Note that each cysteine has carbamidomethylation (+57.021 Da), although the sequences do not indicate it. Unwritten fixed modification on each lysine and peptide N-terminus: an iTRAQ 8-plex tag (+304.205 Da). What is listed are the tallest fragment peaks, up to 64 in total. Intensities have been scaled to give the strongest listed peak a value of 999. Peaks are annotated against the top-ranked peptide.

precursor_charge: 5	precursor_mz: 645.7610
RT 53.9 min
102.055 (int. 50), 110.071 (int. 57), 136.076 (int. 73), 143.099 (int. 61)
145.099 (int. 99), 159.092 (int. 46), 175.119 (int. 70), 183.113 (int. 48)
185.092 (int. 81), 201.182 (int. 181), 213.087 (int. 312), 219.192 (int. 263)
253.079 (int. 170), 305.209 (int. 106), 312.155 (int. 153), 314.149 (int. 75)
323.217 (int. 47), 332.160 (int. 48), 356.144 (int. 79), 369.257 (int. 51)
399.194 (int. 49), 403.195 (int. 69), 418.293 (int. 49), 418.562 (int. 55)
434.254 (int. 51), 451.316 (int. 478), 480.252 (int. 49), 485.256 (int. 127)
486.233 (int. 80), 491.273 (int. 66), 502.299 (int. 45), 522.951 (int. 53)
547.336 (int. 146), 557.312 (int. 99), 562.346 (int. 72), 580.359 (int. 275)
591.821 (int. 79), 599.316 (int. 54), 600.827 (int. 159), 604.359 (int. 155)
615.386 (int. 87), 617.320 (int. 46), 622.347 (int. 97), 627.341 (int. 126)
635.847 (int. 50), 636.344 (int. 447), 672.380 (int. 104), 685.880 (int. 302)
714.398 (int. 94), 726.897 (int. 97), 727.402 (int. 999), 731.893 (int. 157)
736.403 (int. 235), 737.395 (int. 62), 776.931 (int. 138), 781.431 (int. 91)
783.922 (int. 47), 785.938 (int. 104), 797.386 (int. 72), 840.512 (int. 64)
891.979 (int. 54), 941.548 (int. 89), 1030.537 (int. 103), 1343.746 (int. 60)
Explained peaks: 451.316 (y1); 580.359 (y2); 840.512 (y4); 1343.746 (y9); 672.380 (y9^2+); 369.257 (b1^2+); 557.312 (b4^2+); 600.827 (b5^2+); 636.344 (b6^2+); 685.880 (b7^2+); 736.403 (b8^2+); 785.938 (b9^2+); 891.979 (b11^2+); 562.346 (y2-H2O); 591.821 (b5-H2O^2+); 627.341 (b6-H2O^2+); 727.402 (b8-H2O^2+); 776.931 (b9-H2O^2+); 185.092 (internal PS); 213.087 (internal PD); 312.155 (internal VPD); 314.149 (internal PSF-H2O); 332.160 (internal PSF); 403.195 (internal PSFA); 102.055 (immonium E)
Candidate: KCSESAVTVPDVPSFATLFEK
Reliability: 0.99
Calculated mass: 3223.7567 Da
Share of listed intensity explained: 58%
Bond coverage: 12 of 20
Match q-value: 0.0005
Order taken from the database: C2-E4, P10-D11, P13-T17, L18-F19

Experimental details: Taxon: Penaeus vannamei. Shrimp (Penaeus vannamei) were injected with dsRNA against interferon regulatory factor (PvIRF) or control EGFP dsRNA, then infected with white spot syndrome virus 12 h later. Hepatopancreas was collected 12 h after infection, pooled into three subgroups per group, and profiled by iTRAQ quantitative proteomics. The sample: material: hepatopancreas; treatment: white spot syndrome virus infection; time: 12 h post infection. The proteins underwent trypsin digestion. These spectra were measured on Q Exactive HF.